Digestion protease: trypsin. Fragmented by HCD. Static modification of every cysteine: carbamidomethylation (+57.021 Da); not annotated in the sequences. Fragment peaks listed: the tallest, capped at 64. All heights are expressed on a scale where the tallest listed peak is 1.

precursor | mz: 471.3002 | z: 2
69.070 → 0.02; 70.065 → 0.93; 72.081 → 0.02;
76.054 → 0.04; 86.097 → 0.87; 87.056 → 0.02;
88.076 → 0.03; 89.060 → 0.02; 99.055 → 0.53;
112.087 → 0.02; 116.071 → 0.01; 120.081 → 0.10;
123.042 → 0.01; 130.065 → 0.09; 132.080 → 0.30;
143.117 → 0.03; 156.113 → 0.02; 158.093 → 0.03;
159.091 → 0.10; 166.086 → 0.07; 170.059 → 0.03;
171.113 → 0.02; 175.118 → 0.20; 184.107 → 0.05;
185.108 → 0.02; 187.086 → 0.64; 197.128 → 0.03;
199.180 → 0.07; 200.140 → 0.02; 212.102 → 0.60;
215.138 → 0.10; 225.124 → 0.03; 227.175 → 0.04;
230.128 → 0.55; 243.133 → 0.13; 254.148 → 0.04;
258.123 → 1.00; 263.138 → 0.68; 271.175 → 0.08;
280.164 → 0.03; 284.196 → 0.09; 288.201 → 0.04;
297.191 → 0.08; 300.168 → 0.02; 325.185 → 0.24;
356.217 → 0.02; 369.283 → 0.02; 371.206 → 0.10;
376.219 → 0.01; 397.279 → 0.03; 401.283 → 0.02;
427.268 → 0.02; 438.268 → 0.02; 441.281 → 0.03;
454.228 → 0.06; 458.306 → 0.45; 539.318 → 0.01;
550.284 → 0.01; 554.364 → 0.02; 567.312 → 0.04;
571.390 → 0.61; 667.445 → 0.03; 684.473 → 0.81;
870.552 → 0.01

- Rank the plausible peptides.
  AWLLGLLR
Confidence: 99%

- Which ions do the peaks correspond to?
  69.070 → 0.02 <?>; 70.065 → 0.93 <?>; 72.081 → 0.02 <?>;
76.054 → 0.04 <?>; 86.097 → 0.87 <imm. L/I>; 87.056 → 0.02 <?>;
88.076 → 0.03 <?>; 89.060 → 0.02 <?>; 99.055 → 0.53 <?>;
112.087 → 0.02 <imm. R-NH3>; 116.071 → 0.01 <?>; 120.081 → 0.10 <?>;
123.042 → 0.01 <?>; 130.065 → 0.09 <?>; 132.080 → 0.30 <?>;
143.117 → 0.03 <internal LG-CO>; 156.113 → 0.02 <?>; 158.093 → 0.03 <y1-NH3>;
159.091 → 0.10 <imm. W>; 166.086 → 0.07 <?>; 170.059 → 0.03 <?>;
171.113 → 0.02 <internal LG>; 175.118 → 0.20 <y1>; 184.107 → 0.05 <?>;
185.108 → 0.02 <?>; 187.086 → 0.64 <?>; 197.128 → 0.03 <?>;
199.180 → 0.07 <internal LL-CO>; 200.140 → 0.02 <?>; 212.102 → 0.60 <?>;
215.138 → 0.10 <?>; 225.124 → 0.03 <?>; 227.175 → 0.04 <internal LL>;
230.128 → 0.55 <a2>; 243.133 → 0.13 <?>; 254.148 → 0.04 <?>;
258.123 → 1.00 <b2>; 263.138 → 0.68 <?>; 271.175 → 0.08 <y2-NH3>;
280.164 → 0.03 <?>; 284.196 → 0.09 <internal LLG>; 288.201 → 0.04 <y2>;
297.191 → 0.08 <?>; 300.168 → 0.02 <internal WL>; 325.185 → 0.24 <?>;
356.217 → 0.02 <?>; 369.283 → 0.02 <?>; 371.206 → 0.10 <b3>;
376.219 → 0.01 <?>; 397.279 → 0.03 <internal LLGL>; 401.283 → 0.02 <y3>;
427.268 → 0.02 <y7-NH3++>; 438.268 → 0.02 <?>; 441.281 → 0.03 <y4-NH3>;
454.228 → 0.06 <?>; 458.306 → 0.45 <y4>; 539.318 → 0.01 <?>;
550.284 → 0.01 <?>; 554.364 → 0.02 <y5-NH3>; 567.312 → 0.04 <?>;
571.390 → 0.61 <y5>; 667.445 → 0.03 <y6-NH3>; 684.473 → 0.81 <y6>;
870.552 → 0.01 <y7>

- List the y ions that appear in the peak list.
  y1, y2, y3, y4, y5, y6 and y7.

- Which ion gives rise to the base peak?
  The peak at m/z 258.123 comes from b2, that is, the first 2 residues (AW), charge 1+.

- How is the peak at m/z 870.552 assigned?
  What appears at m/z 870.552 is y7, namely the last 7 residues (WLLGLLR), charge 1+.

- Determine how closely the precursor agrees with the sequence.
  The m/z should be 471.3002 in theory, so the error is 0.0 ppm.